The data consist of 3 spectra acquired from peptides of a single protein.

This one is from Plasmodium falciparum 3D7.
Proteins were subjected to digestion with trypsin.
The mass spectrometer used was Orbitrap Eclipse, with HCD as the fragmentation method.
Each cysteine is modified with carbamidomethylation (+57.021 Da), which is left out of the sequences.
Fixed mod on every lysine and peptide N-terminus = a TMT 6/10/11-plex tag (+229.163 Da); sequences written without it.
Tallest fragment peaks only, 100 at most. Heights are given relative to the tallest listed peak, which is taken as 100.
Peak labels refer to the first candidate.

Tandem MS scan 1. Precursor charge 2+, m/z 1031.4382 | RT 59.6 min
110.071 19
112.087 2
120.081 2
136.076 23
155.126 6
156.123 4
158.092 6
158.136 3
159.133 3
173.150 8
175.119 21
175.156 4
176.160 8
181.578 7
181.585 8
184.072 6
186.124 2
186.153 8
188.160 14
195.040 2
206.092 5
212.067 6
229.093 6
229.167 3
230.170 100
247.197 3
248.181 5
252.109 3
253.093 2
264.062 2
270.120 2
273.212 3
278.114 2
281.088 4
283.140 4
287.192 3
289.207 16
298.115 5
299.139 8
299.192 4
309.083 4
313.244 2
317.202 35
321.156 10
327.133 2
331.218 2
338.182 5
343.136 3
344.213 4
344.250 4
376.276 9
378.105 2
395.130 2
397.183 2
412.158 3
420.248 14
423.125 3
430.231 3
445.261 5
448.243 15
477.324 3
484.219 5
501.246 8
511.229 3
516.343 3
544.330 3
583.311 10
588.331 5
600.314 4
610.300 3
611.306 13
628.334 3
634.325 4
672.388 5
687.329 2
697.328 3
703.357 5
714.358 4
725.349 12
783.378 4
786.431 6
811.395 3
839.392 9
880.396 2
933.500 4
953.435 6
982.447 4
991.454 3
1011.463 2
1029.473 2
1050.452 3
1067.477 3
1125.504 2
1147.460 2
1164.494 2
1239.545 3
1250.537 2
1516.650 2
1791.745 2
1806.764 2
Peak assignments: 175.119 y1+ +R | 338.182 y2+ +Y | 501.246 y3+ +Y | 600.314 y4+ +V | 714.358 y5+ +N | 317.202 b1+ +S | 448.243 b2+ +M | 611.306 b3+ +Y | 725.349 b4+ +N | 839.392 b5+ +N | 953.435 b6+ +N | 1067.477 b7+ +N | 158.092 y1-NH3+ | 321.156 y2-NH3+ | 484.219 y3-NH3+ | 697.328 y5-NH3+ | 783.378 y6-H3PO4+ | 1011.463 y8-H3PO4+ | 1125.504 y9-H3PO4+ | 1239.545 y10-H3PO4+ | 1516.650 y12-H3PO4+ | 430.231 b2-H2O+ | 1050.452 b7-NH3+ | 1164.494 b8-NH3+ | 1250.537 b9-H3PO4+ | 289.207 a1+ | 420.248 a2+ | 583.311 a3+ | 811.395 a5+ | 982.447 prec-H3PO4++ | 343.136 NNN internal | 112.087 R-NH3 immonium | 136.076 Y immonium | 230.170 tag ion
Candidate: SMYNNNNNS(ph)NVYYR, firm

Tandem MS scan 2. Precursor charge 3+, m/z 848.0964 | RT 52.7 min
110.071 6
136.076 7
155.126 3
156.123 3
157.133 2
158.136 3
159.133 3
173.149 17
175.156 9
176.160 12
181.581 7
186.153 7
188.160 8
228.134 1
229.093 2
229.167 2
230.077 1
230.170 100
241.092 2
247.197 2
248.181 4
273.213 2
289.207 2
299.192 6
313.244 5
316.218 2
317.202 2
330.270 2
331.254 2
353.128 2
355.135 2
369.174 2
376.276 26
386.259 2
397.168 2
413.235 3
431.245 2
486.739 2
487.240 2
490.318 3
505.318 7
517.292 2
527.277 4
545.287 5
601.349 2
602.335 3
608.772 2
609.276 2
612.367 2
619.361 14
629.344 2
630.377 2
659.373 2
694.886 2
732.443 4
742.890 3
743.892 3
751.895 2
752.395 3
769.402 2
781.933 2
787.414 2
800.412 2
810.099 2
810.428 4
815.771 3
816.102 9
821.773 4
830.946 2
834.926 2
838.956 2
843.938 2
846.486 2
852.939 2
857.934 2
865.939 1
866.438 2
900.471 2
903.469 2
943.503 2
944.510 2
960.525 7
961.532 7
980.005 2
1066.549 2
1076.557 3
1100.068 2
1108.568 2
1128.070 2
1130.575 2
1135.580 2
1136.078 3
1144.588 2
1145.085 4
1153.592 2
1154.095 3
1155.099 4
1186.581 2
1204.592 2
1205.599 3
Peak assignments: 376.276 y1+ +K | 505.318 y2+ +E | 619.361 y3+ +N | 732.443 y4+ +I | 846.486 y5+ +N | 960.525 y6+ +N | 1204.592 y8+ +ED | 397.168 b1+ +S(ph) | 601.349 y3-H2O+ | 602.335 y3-NH3+ | 943.503 y6-NH3+ | 1186.581 y8-H2O+ | 413.235 b2-H3PO4+ | 527.277 b3-H3PO4+ | 769.402 b5-H3PO4+ | 742.890 b9-H3PO4++ | 369.174 a1+ | 230.170 tag ion | 944.510 y6-NH3+ M+1 | 961.532 y6+ M+1
Candidate: S(ph)NNLENKEDNNINEK, firm

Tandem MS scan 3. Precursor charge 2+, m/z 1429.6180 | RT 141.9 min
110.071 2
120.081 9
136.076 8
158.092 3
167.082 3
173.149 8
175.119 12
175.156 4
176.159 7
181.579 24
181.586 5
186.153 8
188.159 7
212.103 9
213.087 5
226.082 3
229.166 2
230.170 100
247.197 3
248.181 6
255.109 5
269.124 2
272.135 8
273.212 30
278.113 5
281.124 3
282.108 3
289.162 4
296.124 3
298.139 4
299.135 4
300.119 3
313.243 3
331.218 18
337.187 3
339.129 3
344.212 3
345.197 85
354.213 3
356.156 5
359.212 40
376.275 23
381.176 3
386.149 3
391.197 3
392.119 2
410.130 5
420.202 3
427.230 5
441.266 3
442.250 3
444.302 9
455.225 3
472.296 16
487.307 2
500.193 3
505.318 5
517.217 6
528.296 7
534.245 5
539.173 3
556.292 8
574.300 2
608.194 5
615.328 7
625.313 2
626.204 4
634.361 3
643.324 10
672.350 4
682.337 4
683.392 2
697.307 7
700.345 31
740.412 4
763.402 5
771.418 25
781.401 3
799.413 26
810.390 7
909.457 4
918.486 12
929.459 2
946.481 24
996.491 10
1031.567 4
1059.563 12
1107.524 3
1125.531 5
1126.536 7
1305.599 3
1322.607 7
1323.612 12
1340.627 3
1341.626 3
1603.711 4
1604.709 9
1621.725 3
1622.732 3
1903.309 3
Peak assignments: 175.119 y1+ +R | 289.162 y2+ +N | 420.202 y3+ +M | 534.245 y4+ +N | 697.307 y5+ +Y | 810.390 y6+ +I | 909.457 y7+ +V | 996.491 y8+ +S | 1125.531 y9+ +E | 345.197 b1+ +D | 442.250 b2+ +P | 556.292 b3+ +N | 643.324 b4+ +S | 700.345 b5+ +G | 799.413 b6+ +V | 946.481 b7+ +F | 1059.563 b8+ +L | 1323.612 b10+ +PS(ph) | 158.092 y1-NH3+ | 272.135 y2-NH3+ | 517.217 y4-NH3+ | 1107.524 y9-H2O+ | 1322.607 y11-H3PO4+ | 625.313 b4-H2O+ | 682.337 b5-H2O+ | 781.401 b6-H2O+ | 929.459 b7-NH3+ | 1305.599 b10-H2O+ | 528.296 a3+ | 615.328 a4+ | 672.350 a5+ | 771.418 a6+ | 918.486 a7+ | 1031.567 a8+ | 281.124 PNS-H2O internal | 299.135 PNS internal | 356.156 PNSG internal | 391.197 IYN internal | 455.225 PNSGV internal | 120.081 F immonium | 136.076 Y immonium | 230.170 tag ion
Candidate: DPNSGVFLPS(ph)DNT(ph)ESVIYNMNR, firm

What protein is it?
Metacaspase-2 (MCA2, Q8IL84).